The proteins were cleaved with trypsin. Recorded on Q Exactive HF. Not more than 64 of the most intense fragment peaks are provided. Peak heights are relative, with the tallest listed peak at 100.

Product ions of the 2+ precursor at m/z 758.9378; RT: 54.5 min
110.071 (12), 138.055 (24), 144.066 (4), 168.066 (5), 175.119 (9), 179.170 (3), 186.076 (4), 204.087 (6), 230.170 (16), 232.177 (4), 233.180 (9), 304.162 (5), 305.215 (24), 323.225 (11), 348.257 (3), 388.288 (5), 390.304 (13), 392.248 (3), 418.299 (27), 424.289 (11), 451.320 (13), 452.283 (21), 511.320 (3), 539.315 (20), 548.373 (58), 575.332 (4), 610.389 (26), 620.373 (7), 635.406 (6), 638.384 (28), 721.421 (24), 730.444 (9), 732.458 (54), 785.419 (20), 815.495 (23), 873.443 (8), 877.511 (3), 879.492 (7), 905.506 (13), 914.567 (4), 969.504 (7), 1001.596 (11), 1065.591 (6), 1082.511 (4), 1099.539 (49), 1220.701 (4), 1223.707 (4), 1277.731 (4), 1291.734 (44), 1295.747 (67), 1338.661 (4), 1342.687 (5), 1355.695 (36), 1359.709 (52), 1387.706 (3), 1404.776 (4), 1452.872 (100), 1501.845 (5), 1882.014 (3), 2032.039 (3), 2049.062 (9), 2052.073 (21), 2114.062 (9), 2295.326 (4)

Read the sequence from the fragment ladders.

Precursor m/z = 758.9378, charge = 2+, neutral mass = 1515.861 Da.

y series | from C-terminus | start H2O + H+ (19.018):
y1 451.320: +432.302 = K(+304.21)
y2 548.373: +97.053 = P
y3 635.406: +87.033 = S
y4 732.458: +97.052 = P
y5 879.492: +147.034 = M(+15.99)
y ion 1065.591: +186.099 = a gap that may be W, or S + V (this step gives no order)
MH+ - last y ion: 451.28 = F with the terminal +304.21

We read the b series from the N-terminus, starting from a proton (1.007):
b1 452.283: +451.276 = F with the terminal +304.21
b2 539.315: +87.032 = S
b3 638.384: +99.069 = V
b4 785.419: +147.035 = M(+15.99)
b6 969.504: +184.085 = a gap that may be P + S (this step gives no order)
Going from the last b ion to the whole peptide (MH+ minus water): 529.35 = a gap that may be K(+304.21) + P (this step gives no order)

The assignment is (tmtpro)-FSVM(ox)PSPK(tmtpro), and calculation gives its mass as 1515.862 Da.

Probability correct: 99%
What each peak is:
y1 +K(tmtpro) 451.320
y2 +P 548.373
y3 +S 635.406
y4 +P 732.458
y5 +M(ox) 879.492
y7 +SV 1065.591
b1 +(tmtpro)-F 452.283
b2 +S 539.315
b3 +V 638.384
b4 +M(ox) 785.419
b6 +PS 969.504
y5-CH4SO 815.495
y6-CH4SO 914.567
y7-CH4SO 1001.596
b3-H2O 620.373
b4-CH4SO 721.421
b6-CH4SO 905.506
a1 424.289
a2 511.320
a3 610.389
intact tag 305.215